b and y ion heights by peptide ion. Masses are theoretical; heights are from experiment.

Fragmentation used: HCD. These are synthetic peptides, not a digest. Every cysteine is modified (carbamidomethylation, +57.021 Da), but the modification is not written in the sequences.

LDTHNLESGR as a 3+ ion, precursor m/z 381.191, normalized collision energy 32
175.119:17 y1
229.118:6 b2
232.140:9 y2
291.138:3 b5^2
319.172:66 y3
406.704:65 y7^2
448.215:49 y4
457.228:16 y8^2
467.225:4 b4
514.741:17 y9^2
561.299:48 y5
581.268:11 b5
675.342:100 y6
694.352:2 b6
812.401:10 y7

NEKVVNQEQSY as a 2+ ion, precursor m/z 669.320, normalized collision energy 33
182.081:100 y1
244.093:36 b2
269.113:100 y2
342.687:8 b6^2
372.188:24 b3
397.172:14 y3
406.717:16 b7^2
471.256:91 b4
526.214:3 y4
570.325:68 b5
578.783:5 b10^2
654.273:2 y5
684.367:22 b6
768.316:4 y6
812.426:23 b7
941.469:24 b8
966.453:2 y8
1069.527:10 b9
1094.548:6 y9
1156.559:2 b10

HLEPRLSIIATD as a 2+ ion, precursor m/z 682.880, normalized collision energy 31
134.045:4 y1
235.092:54 y2
251.150:76 b2
306.130:10 y3
380.193:20 b3
417.235:9 b7^2
419.214:2 y4
473.777:44 b8^2
530.319:78 b9^2
565.838:100 b10^2
616.362:41 b11^2
746.431:2 b6
833.463:4 b7
946.547:32 b8
985.568:50 y9
1059.631:28 b9
1114.610:48 y10
1130.668:35 b10
1227.694:27 y11

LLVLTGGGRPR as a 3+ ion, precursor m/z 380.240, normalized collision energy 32
175.119:5 y1
227.175:28 b2
271.662:2 y5^2
272.172:11 y2
300.172:9 y6^2
326.244:3 b3
350.696:53 y7^2
407.238:85 y8^2
456.772:100 y9^2
485.294:1 y4
513.314:25 y10^2
542.316:6 y5
599.337:24 y6
700.385:40 y7
813.469:10 y8

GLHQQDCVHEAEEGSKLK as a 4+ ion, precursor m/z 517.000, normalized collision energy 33
147.113:41 y1
171.113:10 b2
238.166:17 y4^2
260.197:45 y2
266.676:53 y5^2
308.172:57 b3
331.198:10 y6^2
340.162:9 b6^2
376.528:10 y10^3
388.292:20 y3
402.177:8 b10^3
420.177:3 b7^2
431.237:2 y8^2
436.230:24 b4
462.894:7 y12^3
475.324:33 y4
532.345:100 y5
538.241:46 b9^2
564.289:65 b5
602.762:66 b10^2
613.822:10 y11^2
632.295:22 y16^3
638.280:75 b11^2
640.295:2 b17^3
661.388:37 y6
679.316:18 b6
693.838:9 y12^2
702.802:75 b12^2
751.351:14 y13^2
767.323:11 b13^2
790.430:10 y7
795.834:5 b14^2
839.346:18 b7
861.468:17 y8
879.410:2 y15^2
938.415:19 b8
990.510:15 y9
1075.474:2 b9

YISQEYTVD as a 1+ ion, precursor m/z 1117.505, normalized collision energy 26
233.113:5 y2
277.155:39 b2
334.161:6 y3
364.187:17 b3
492.245:23 b4
497.224:9 y4
621.288:100 b5
626.267:9 y5
784.351:28 b6
841.357:10 y7
885.399:28 b7
984.467:16 b8

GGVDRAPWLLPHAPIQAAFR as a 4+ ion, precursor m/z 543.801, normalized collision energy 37
115.050:4 b2
175.119:26 y1
214.119:4 b3
322.187:12 y2
327.172:10 b7^2
393.224:33 y3
401.732:3 y7^2
420.212:5 b8^2
437.251:3 y8^2
464.262:74 y4
476.754:9 b9^2
485.247:18 b5
505.780:17 y9^2
533.296:8 b10^2
554.307:23 y10^2
556.284:23 b6
581.822:5 b11^2
592.320:33 y5
650.352:15 b12^2
653.337:3 b7
685.870:16 b13^2
705.404:6 y6
734.396:10 b14^2
790.938:6 b15^2
802.457:100 y7
839.416:31 b8
873.494:47 y8
952.500:24 b9
1010.553:12 y9
1065.584:30 b10
1107.606:15 y10

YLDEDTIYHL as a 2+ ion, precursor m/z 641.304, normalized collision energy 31
132.102:1 y1
269.161:87 y2
277.155:32 b2
392.182:15 b3
432.224:57 y3
545.308:11 y4
646.356:15 y5
737.299:7 b6
761.383:17 y6
850.383:1 b7
890.425:20 y7
1005.452:100 y8
1118.536:20 y9

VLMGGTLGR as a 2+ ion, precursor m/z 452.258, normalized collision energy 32
175.119:4 y1
213.160:31 b2
232.140:2 y2
345.224:2 y3
346.181:2 y7^2
446.272:2 y4
503.294:9 y5
560.315:64 y6
691.356:100 y7
804.440:10 y8

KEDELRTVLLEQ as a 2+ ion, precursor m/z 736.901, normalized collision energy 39
147.076:100 y1
258.145:9 b2
276.119:10 y2
373.172:7 b3
386.203:4 b6^2
389.203:2 y3
436.727:10 b7^2
486.261:34 b8^2
542.803:28 b9^2
599.346:9 b10^2
615.298:6 b5
771.400:12 b6
858.504:7 y7
872.447:11 b7
971.516:28 b8
1084.600:40 b9
1100.631:8 y9
1197.684:17 b10
1215.658:19 y10
1326.726:14 b11
1344.701:13 y11

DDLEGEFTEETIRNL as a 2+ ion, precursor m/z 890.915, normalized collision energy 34
132.102:4 y1
231.061:68 b2
246.145:8 y2
344.145:52 b3
402.246:61 y3
473.188:13 b4
515.330:26 y4
530.209:10 b5
616.378:47 y5
659.252:10 b6
745.420:48 y6
806.320:3 b7
874.463:48 y7
975.511:100 y8
1122.579:100 y9
1251.622:19 y10
1308.643:74 y11
1437.686:11 y12